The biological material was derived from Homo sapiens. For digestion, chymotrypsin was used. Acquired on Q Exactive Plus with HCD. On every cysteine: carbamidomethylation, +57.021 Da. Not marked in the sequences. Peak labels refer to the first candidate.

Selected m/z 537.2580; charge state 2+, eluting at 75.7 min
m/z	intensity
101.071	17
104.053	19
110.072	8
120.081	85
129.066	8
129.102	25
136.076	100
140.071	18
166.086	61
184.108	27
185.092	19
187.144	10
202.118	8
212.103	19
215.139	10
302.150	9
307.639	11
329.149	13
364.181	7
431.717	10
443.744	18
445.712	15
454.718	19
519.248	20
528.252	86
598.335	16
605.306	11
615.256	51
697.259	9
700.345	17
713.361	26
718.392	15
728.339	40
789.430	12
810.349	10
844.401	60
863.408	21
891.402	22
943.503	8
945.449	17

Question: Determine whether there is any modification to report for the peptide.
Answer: No, none to report.

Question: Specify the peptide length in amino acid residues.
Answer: A total of 8 residues.

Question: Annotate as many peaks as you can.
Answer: 166.086: y1 +F | 329.149: y2 +Y | 598.335: y4 +RL | 713.361: y5 +D | 844.401: y6 +M | 945.449: y7 +T | 454.718: b7(2+) | 212.103: b2-18 | 615.256: b5-17 | 307.639: b5-18(2+) | 728.339: b6-17 | 364.181: b6-18(2+) | 891.402: b7-17 | 445.712: b7-18(2+) | 101.071: a1 | 202.118: a2 | 528.252: precursor-18(2+) | 104.053: imm M | 120.081: imm F | 136.076: imm Y

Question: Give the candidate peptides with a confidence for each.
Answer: QTMDRLYF [0.99]

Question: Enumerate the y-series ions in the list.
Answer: y1, y2, y4, y5, y6 and y7.

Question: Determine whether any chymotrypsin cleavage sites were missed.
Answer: Missed after L6 and Y7; count 2.